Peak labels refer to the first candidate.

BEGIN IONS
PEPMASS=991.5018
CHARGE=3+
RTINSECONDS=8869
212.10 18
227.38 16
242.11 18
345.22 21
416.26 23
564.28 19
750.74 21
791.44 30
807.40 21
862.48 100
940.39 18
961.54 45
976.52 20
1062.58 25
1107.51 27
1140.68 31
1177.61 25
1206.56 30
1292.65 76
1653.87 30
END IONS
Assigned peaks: 345.22 y3 +AVR; 416.26 y4 +A; 791.44 y7 +EFV; 862.48 y8 +A; 961.54 y9 +V; 1062.58 y10 +T; 1177.61 y11 +D; 1292.65 y12 +D; 1653.87 y15 +FTL; 1107.51 b11; 1206.56 b12 +V; 564.28 b5-H2O; 212.10 internal PN
Candidates, best first:
1. VAYTFDAGPNAVIFTLDDTVAEFVAAVR | very likely
Modifications: none | Calculated monoisotopic mass: 2971.4967 Da | Precursor error: -4.4 ppm | Matched intensity: 76% | Bond coverage: 11 of 27 | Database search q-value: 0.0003 | From protein: Diphosphomevalonate decarboxylase (Mvd, G3GRT8) | Order not shown by the fragments: V1-A11, F14-L16, E22-V24, A26-R28

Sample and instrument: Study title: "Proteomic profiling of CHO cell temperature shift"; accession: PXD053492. The material is from Cricetulus griseus. The sample: strain: CHO-K1 (monoclonal antibody producing); material: cells; medium: SFM-II; treatment: temperature shift to 31 °C. The enzyme used for digestion was trypsin. Instrument and fragmentation method: Orbitrap Eclipse, HCD.